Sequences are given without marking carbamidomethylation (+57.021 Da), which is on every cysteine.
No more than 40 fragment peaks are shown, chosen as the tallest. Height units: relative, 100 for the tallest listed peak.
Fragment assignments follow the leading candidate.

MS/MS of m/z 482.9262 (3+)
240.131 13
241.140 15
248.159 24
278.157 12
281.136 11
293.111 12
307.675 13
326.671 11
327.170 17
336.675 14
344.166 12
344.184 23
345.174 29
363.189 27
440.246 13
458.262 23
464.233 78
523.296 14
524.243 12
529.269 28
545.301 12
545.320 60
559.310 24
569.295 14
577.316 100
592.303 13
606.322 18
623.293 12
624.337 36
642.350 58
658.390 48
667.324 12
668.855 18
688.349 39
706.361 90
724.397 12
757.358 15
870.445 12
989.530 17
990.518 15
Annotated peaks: 248.159 is y2, 278.157 is b5++, 345.174 is y3-H2O, 363.189 is y3, 440.246 is b4-H2O, 458.262 is b4, 464.233 is y4, 559.310 is y5-H2O, 577.316 is y5, 624.337 is b6-H2O, 642.350 is b6, 688.349 is y6-H2O, 706.361 is y6, 724.397 is b7-NH3, 870.445 is b8, 989.530 is y9
Interpretation: LSKEPSVELTDTK, 99%
Modified residues: none | Precursor mass error: -3.2 ppm | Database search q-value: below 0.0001 | Measured neutral mass: 1445.757 Da

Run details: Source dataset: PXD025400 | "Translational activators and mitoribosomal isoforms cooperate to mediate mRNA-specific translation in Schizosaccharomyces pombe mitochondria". Organism: Schizosaccharomyces pombe 927. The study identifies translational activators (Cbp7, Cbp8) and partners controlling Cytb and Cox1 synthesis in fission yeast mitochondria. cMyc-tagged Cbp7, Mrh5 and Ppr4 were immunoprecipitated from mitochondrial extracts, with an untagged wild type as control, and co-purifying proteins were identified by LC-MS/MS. The proteins were cleaved with trypsin. The mass spectrometer was timsTOF Pro.